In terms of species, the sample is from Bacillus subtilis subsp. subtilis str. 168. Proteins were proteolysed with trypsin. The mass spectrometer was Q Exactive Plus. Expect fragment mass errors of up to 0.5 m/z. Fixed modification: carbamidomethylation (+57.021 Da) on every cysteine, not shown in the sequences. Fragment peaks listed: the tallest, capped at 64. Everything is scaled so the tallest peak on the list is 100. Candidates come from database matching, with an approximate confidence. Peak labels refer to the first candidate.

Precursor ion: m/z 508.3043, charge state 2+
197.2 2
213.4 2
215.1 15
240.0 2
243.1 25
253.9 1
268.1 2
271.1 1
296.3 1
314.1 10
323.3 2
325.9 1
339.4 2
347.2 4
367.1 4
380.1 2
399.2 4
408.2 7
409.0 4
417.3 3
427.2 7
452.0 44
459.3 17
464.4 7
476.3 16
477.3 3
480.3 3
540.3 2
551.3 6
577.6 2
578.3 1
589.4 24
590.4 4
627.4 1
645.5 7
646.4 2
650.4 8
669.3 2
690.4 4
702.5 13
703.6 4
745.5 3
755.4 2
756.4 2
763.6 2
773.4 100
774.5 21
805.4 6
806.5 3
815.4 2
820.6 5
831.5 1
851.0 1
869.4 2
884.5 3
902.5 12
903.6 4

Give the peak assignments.
y3 +SLK = 347.2, y4 +E = 476.3, y5 +L = 589.4, y6 +L = 702.5, y7 +A = 773.4, y8 +E = 902.5, y8 2+ = 452.0, b2 +IE = 243.1, b3 +A = 314.1, b4 +L = 427.2, b5 +L = 540.3, b6 +E = 669.3, y8-H2O = 884.5, a2 = 215.1, a4 = 399.2, y4 isotope = 477.3, y5 isotope = 590.4, y6 isotope = 703.6, y7 isotope = 774.5, y8 isotope = 903.6

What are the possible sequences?
IEALLESLK (prob. 99%)

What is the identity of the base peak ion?
m/z 773.4 = y7; the last 7 residues (ALLESLK), charge 1+.